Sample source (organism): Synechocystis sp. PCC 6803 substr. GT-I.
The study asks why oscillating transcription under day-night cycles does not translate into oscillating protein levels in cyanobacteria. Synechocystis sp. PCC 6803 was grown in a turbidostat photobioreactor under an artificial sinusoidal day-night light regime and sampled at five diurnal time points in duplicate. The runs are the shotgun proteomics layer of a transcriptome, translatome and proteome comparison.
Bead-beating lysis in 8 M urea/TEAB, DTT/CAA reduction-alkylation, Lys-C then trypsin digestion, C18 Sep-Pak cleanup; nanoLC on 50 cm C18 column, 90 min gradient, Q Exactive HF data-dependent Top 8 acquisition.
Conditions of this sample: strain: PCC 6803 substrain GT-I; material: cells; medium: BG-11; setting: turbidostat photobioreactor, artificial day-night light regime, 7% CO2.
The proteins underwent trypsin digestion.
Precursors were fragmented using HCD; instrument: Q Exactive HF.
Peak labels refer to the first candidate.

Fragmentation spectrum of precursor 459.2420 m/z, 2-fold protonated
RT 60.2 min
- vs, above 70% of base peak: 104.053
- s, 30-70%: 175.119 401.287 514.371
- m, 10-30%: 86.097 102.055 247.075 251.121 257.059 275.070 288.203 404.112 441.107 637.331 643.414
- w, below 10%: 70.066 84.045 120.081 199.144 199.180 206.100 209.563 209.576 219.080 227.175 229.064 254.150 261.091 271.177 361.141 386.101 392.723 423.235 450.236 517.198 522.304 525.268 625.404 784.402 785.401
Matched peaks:
84.045 → E-18 immonium
86.097 → L/I immonium
102.055 → E immonium
104.053 → M immonium
175.119 → y1
199.180 → int II-28
227.175 → int II
247.075 → a2
257.059 → b2-18
261.091 → int ME
271.177 → y2-17
275.070 → b2
288.203 → y2
386.101 → b3-18
401.287 → y3
404.112 → b3
450.236 → p-18^2+
514.371 → y4
517.198 → b4
625.404 → y5-18
643.414 → y5
Top hit: (fo)-DMEIILR
ID confidence: high, 85%
Monoisotopic mass: 916.4688 Da; Precursor error: +0.7 ppm; Explained intensity: 78%; Bonds covered: 5 of 6; Protein match: C-phycocyanin beta subunit (cpcB, Q54714); Protein's organism: Synechocystis sp.; Precursor neutral mass: 916.469 Da; Order taken from the database: D1-M2